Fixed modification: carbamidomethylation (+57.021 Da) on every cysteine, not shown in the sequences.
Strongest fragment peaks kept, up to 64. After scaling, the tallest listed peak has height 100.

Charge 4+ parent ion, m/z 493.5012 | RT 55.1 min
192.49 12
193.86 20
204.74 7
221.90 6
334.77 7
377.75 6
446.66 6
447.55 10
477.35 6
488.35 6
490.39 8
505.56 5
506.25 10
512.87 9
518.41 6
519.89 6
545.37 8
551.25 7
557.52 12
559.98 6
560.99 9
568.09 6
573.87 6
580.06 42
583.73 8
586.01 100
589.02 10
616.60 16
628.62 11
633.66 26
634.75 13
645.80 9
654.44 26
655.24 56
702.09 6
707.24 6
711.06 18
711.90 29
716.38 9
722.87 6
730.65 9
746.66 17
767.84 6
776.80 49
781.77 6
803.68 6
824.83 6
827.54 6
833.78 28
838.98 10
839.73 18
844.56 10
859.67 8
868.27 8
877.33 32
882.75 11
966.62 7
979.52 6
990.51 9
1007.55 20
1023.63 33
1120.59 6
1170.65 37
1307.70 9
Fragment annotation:
* 505.56 = y4+
* 633.66 = y5+ +Q
* 746.66 = y6+ +L
* 966.62 = y8+ +GY
* 1023.63 = y9+ +G
* 1170.65 = y10+ +F
* 586.01 = y10++
* 1307.70 = y11+ +H
* 654.44 = y11++
* 711.06 = y12++ +L
* 776.80 = y13++ +M
* 518.41 = y13+++
* 833.78 = y14++ +N
* 877.33 = y15++ +S
* 551.25 = b5+
* 488.35 = y4-NH3+
* 616.60 = y5-NH3+
* 702.09 = y12-H2O++
* 868.27 = y15-H2O++
* 839.73 = b15-H2O++
* 634.75 = y5+ isotope
Candidates, best first:
#1 AFSNMLHFGGYLQKTEK (99%)
PTMs: none
Calculated mass: 1969.9720 Da
Precursor mass error: +1.9 ppm
Matched intensity: 50%
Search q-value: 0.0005
Source protein: Troponin T, cardiac muscle isoform X2 (TNNT2, A0ABM5G6F5)
Position in protein: 204-220
Measured neutral mass: 1969.976 Da

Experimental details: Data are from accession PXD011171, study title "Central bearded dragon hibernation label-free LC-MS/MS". The sample was obtained from Pogona vitticeps. Digestion was done with trypsin. The instrument was Orbitrap Fusion Lumos. Low-resolution MS/MS; allow 0.5 m/z on fragment masses.